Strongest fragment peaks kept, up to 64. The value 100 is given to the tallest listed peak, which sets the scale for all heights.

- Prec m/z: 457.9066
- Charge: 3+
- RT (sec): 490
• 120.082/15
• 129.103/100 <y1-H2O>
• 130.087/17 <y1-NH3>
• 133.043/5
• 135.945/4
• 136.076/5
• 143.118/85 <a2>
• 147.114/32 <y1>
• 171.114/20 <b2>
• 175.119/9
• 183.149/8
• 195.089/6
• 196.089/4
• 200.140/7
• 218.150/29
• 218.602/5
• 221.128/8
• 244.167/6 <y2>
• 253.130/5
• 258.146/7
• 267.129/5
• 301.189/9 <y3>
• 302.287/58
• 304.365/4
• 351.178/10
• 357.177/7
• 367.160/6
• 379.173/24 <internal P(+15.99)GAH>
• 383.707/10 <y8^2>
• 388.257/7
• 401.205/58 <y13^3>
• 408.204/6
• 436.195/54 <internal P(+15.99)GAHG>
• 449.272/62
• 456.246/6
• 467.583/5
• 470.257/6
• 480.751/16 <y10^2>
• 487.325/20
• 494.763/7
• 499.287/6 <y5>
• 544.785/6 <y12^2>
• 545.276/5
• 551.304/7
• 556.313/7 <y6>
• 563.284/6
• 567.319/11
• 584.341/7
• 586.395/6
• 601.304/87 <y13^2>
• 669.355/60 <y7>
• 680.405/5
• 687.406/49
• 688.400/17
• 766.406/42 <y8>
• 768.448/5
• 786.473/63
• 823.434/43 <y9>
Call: GLP(+15.99)GAHGPP(+15.99)GPTGPK
Estimated confidence: 85%
Modified residues: oxidation on P3 and oxidation on P9
Elemental formula: C60H94N18O19
Mass error: +2.7 ppm
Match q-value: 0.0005
Protein: Collagen alpha-2(VIII) chain (COL8A2, P25067)
Protein positions: 412-426
Order not fixed by the main ion series: G1-L2, G4-A5, P11-T12

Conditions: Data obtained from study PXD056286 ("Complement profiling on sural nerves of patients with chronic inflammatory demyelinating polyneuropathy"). The sample analysed here came from Homo sapiens. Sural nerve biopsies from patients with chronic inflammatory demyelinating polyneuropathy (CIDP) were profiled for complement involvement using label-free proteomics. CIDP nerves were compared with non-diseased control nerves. Experimental condition: material: sural nerve. Enzyme used for proteolysis: trypsin. Note that the data were acquired on Q Exactive HF with HCD fragmentation.